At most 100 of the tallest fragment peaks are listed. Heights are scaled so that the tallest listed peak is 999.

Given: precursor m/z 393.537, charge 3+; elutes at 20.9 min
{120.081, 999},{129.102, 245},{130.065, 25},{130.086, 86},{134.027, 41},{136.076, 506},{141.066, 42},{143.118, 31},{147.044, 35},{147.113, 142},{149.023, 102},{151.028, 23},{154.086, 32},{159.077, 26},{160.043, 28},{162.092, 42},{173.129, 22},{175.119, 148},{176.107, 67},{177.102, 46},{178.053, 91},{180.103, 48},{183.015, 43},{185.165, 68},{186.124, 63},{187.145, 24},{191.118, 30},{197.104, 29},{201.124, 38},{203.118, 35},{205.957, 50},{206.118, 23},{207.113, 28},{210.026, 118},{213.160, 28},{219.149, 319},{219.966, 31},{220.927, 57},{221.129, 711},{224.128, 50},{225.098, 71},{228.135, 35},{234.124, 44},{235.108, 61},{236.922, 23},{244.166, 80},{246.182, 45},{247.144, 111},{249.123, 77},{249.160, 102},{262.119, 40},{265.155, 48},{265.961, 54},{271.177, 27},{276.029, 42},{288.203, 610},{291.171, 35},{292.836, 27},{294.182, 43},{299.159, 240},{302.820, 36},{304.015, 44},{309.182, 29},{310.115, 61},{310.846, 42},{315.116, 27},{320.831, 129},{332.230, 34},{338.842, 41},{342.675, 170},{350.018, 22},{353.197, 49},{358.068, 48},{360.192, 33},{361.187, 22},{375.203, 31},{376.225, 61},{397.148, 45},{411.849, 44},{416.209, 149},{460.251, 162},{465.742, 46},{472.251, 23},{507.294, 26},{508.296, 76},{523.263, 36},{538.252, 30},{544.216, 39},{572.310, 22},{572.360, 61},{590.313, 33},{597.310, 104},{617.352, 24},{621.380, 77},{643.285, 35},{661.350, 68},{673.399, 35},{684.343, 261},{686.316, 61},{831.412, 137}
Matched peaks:
- y1, 175.119
- y2, 288.203
- y4, 460.251
- y5, 597.310
- y5²⁺, 299.159
- y6, 684.343
- y6²⁺, 342.675
- y7, 831.412
- y7²⁺, 416.209
- y8²⁺, 465.742
- b2, 249.123
- y2-NH3, 271.177
- a2, 221.129
- SH-CO internal, 197.104
- FS-CO internal, 207.113
- FV-CO internal, 219.149
- SH internal, 225.098
- FS internal, 235.108
- FV internal, 247.144
- HGD internal, 310.115
- SHGD internal, 397.148
- imm F, 120.081
Interpretation: TFVFSHGDLR, 99%
Mods: none
Elemental formula: C54H79N15O15
Explained intensity: 52%
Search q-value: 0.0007
Protein's organism: Homo sapiens
Specificity: one end was not made by the enzyme
Stretches of unproven order: T1-F2, G7-D8

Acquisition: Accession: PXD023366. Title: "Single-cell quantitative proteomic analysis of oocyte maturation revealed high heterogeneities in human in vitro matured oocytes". Sampled organism(s): Homo sapiens. Sample details: material: oocyte (single cell); time: metaphase II; treatment: in vivo maturation. Proteolysis was carried out with trypsin. Acquired on Q Exactive HF with HCD.